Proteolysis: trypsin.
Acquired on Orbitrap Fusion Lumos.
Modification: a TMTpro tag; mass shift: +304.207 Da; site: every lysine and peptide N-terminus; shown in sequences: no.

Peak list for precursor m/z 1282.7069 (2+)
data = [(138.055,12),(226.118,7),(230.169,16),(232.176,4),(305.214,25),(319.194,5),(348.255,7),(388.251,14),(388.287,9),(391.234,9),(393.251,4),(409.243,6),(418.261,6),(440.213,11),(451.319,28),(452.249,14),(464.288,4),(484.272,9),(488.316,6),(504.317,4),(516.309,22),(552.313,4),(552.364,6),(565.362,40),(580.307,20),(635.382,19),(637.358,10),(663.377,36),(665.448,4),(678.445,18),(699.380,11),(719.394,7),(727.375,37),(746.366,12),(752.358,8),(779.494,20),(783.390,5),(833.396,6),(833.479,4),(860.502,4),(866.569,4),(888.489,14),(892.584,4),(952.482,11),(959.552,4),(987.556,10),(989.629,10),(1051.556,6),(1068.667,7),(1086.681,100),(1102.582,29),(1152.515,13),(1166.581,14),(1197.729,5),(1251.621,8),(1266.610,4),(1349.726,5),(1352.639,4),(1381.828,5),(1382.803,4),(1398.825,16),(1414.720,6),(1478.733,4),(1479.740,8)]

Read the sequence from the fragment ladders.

The neutral mass calculated from the precursor m/z 1282.7069 and charge 2+ is 2563.399 Da.

y series, C-terminal residue first, counted from water plus a proton (19.018):
y1 451.319: +432.301 = K(+304.21)
y2 565.362: +114.043 = N
y3 678.445: +113.083 = L/I
y4 779.494: +101.049 = T
y5 892.584: +113.090 = L/I
y6 989.629: +97.045 = P
y7 1086.681: +97.052 = P
y ion 1398.825: +312.144 = residues not identified by this step
Step from the final y ion to the whole peptide (MH+): 1165.58 = residues not identified by this step

Starting from a proton (1.007), the b series reads from the N-terminus:
b1 452.249: +451.242 = M(+15.99) with the terminal +304.21
b2 580.307: +128.058 = Q
b3 727.375: +147.068 = F
b5 952.482: +225.107 = a gap, perhaps P + Q
b6 1051.556: +99.074 = V
b7 1166.581: +115.025 = D
b ion 1478.733: +312.152 = residues not identified by this step

What the steps support is M(ox)QF(225.107 Da)VD(312.152 Da)PPLTLNK; they leave the rest open. Mass does not tell L from I, so L stands for either.

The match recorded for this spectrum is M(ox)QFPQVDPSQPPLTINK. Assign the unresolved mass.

The gap of 225.107 is PQ, calculated 225.111.
The gap of 312.152 is PSQ, calculated 312.143.
Peptide mass: 2563.397 Da (calculated).

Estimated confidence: 99%
Peak labels:
226.118	internal PQ
305.214	intact tag
409.243	internal PPLT
440.213	internal PQVD
451.319	y1
452.249	b1
516.309	b2-CH4SO
552.313	a2
565.362	y2
580.307	b2
663.377	b3-CH4SO
678.445	y3
699.380	a3
727.375	b3
779.494	y4
888.489	b5-CH4SO
892.584	y5
952.482	b5
987.556	b6-CH4SO
989.629	y6
1051.556	b6
1068.667	y7-H2O
1086.681	y7
1102.582	b7-CH4SO
1166.581	b7
1398.825	y10
1414.720	b10-CH4SO
1478.733	b10